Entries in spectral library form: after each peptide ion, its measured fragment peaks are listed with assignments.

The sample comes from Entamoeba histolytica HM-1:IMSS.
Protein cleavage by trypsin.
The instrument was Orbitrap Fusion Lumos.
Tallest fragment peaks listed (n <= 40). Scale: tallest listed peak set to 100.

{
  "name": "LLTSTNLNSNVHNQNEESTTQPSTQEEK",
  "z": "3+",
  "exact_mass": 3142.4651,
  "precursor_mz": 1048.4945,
  "MZ": [2099.926, 1986.870, 1849.807, 1607.705, 1583.675, 1459.656, 1459.163, 1450.646, 1408.628, 1400.114, 1365.618, 1364.620, 1314.583, 1306.574, 1306.093, 1257.575, 1250.064, 1235.575, 1201.029, 1192.520, 1148.546, 1144.007, 993.935, 946.448, 929.423, 818.389, 801.370, 800.380, 721.334, 672.286, 634.306, 543.241, 533.256, 517.262, 515.246, 405.199, 397.244, 328.223, 276.156, 227.176],
  "h": [4, 5, 5, 6, 4, 20, 8, 8, 6, 5, 16, 8, 7, 5, 4, 6, 4, 14, 11, 5, 9, 7, 9, 9, 10, 100, 4, 6, 5, 7, 7, 6, 5, 4, 4, 5, 5, 11, 5, 28],
  "ann": ["", "y17", "y16", "y14", "", "y26^2 iso1", "y26^2", "y26-NH3^2", "y25^2", "y25-NH3^2", "", "y12", "y23^2", "", "", "y22^2", "", "y11", "y21^2", "y21-NH3^2", "y10", "y20^2", "y17^2", "y8", "y8-NH3", "y7", "y7-NH3", "y7-H2O", "y6", "internal-PSTQEE", "y5", "internal-PSTQE", "y4", "", "y4-H2O", "y3", "b4-H2O", "b3", "y2", "b2"]
}
Confidence: very strong

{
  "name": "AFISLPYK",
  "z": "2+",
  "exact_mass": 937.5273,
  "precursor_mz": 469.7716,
  "MZ": [792.460, 720.428, 711.480, 710.490, 679.376, 607.345, 566.293, 520.313, 498.340, 479.261, 408.227, 407.229, 310.176, 300.203, 262.118, 261.158, 261.124, 254.150, 244.213, 244.129, 233.165, 233.129, 230.113, 226.119, 219.113, 201.123, 199.180, 191.118, 183.113, 175.119, 173.128, 159.076, 147.113, 136.076, 131.081, 130.086, 129.102, 120.081, 119.081, 110.071],
  "h": [6, 11, 3, 5, 30, 10, 24, 4, 3, 5, 12, 23, 3, 4, 2, 25, 4, 5, 6, 4, 51, 4, 3, 4, 10, 6, 4, 24, 3, 2, 3, 4, 10, 10, 4, 4, 13, 100, 3, 3],
  "ann": ["", "y6", "", "", "", "y5", "", "y4", "", "", "", "y3", "y2", "", "", "internal-FI", "internal-PY", "", "", "", "internal-FI-CO", "internal-PY-CO", "", "", "b2", "internal-IS", "", "a2", "internal-IS-H2O", "", "internal-IS-CO", "", "y1", "immonium Y", "", "y1-NH3", "y1-H2O", "immonium F", "", ""]
}
Confidence: very strong